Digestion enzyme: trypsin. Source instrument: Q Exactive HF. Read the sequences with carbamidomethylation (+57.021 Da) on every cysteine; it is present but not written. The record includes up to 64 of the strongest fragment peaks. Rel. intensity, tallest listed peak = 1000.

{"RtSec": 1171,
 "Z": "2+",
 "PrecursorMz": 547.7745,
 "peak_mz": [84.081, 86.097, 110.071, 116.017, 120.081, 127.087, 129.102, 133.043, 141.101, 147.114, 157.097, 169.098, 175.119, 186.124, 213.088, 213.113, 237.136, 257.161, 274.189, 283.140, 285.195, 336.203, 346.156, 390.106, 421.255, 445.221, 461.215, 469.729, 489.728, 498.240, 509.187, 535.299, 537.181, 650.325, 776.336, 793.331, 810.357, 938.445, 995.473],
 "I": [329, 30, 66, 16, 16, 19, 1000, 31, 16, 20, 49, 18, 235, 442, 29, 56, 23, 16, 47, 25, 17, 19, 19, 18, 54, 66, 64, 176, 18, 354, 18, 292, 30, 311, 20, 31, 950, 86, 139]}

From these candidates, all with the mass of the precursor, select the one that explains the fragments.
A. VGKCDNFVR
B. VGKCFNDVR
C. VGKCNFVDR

Answer: A
The number of matched b and y ions is 13 for A, 11 for B and 10 for C.

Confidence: 99%
What each peak is: Imm-K-NH3 84.081, Imm-F 120.081, a2 129.102, Imm-C(cam) 133.043, b2 157.097, y1 175.119, GK internal 186.124, y2-NH3 257.161, y2 274.189, b3 285.195, GKC internal 346.156, CDN internal 390.106, y3 421.255, b4 445.221, y7-NH3++ 461.215, y7++ 469.729, y8-NH3++ 489.728, y8++ 498.240, y4 535.299, y5 650.325, y6-NH3 793.331, y6 810.357, y7 938.445, y8 995.473